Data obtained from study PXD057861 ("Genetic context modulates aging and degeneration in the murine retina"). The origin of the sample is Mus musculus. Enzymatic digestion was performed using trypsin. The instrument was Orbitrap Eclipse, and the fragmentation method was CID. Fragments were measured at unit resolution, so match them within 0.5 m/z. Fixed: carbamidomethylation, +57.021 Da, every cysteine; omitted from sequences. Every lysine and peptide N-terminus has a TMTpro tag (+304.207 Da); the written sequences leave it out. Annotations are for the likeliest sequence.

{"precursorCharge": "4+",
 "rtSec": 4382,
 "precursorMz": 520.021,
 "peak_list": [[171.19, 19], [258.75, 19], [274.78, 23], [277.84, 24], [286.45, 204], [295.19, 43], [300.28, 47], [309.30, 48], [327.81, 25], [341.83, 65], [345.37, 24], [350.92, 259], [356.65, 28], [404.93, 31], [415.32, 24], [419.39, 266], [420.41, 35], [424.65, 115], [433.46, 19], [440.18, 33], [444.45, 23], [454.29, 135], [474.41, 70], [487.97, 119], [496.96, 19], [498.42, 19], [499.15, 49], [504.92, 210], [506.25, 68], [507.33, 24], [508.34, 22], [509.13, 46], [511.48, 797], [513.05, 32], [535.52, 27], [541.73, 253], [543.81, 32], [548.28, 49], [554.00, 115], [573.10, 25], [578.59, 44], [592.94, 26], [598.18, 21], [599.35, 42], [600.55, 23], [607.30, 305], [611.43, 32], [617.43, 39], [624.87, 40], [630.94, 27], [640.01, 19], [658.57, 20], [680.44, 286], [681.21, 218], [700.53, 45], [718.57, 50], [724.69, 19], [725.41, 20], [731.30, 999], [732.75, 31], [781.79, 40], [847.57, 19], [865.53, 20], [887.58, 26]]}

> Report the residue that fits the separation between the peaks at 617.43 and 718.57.
The gap equals 101.14 and corresponds to threonine (T), which has a residue mass of 101.05.

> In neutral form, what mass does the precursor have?
2076.055 Da, where the mass equals 4 times (m/z − 1.00728).

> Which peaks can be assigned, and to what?
345.37: y3
474.41: y4
611.43: y5
887.58: y7
444.45: y7++
513.05: y8++
541.73: y9++
607.30: y10++
680.44: y11++
454.29: y11+++
731.30: y12++
487.97: y12+++
554.00: y14+++
419.39: b1
617.43: b3
718.57: b4
700.53: b4-H2O
420.41: b1 M+1

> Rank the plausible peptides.
NPTTFMGHYLHEVAR (0.99)

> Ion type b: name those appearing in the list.
b1, b3 and b4.

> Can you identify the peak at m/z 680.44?
m/z 680.44 = y11++; the last 11 residues (FMGHYLHEVAR), charge 2+.